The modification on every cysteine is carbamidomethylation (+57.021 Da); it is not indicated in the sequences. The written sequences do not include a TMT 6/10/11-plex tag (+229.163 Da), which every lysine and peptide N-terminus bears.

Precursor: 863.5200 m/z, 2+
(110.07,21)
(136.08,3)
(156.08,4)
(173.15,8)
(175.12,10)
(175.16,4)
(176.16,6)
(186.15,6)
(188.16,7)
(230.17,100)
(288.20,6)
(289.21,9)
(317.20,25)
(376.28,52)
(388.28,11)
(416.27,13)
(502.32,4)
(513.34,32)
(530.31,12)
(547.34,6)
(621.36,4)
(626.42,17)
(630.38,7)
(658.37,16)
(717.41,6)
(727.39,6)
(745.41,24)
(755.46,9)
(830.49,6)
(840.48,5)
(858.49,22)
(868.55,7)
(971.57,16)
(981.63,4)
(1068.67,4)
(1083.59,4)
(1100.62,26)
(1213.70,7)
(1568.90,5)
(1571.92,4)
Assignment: SVNQSLLELHK (0.99)
Mods: only the fixed ones
Calculated monoisotopic mass: 1725.0191 Da
Precursor error: +3.7 ppm
Explained intensity: 86%
Cleavages seen: 10 of 10
Protein match: Ferritin heavy chain (Fth1, P09528)
Residues: 110-120
Taxon: Mus musculus
Neutral mass: 1725.025 Da
Residues the ladder does not order: none
Ion assignments: 110.07 is imm(H) | 230.17 is tag ion | 289.21 is a1 | 317.20 is b1 | 376.28 is y1 | 388.28 is a2 | 416.27 is b2 | 502.32 is a3 | 513.34 is y2 | 530.31 is b3 | 626.42 is y3 | 630.38 is a4 | 658.37 is b4 | 717.41 is a5 | 727.39 is b5-H2O | 745.41 is b5 | 755.46 is y4 | 830.49 is a6 | 840.48 is b6-H2O | 858.49 is b6 | 868.55 is y5 | 971.57 is b7 | 981.63 is y6 | 1068.67 is y7 | 1083.59 is b8-NH3 | 1100.62 is b8 | 1213.70 is b9

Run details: Sample source (organism): Mus musculus. Experimental condition: material: skeletal muscle. Enzyme: trypsin. For these measurements the instrument was Q Exactive HF.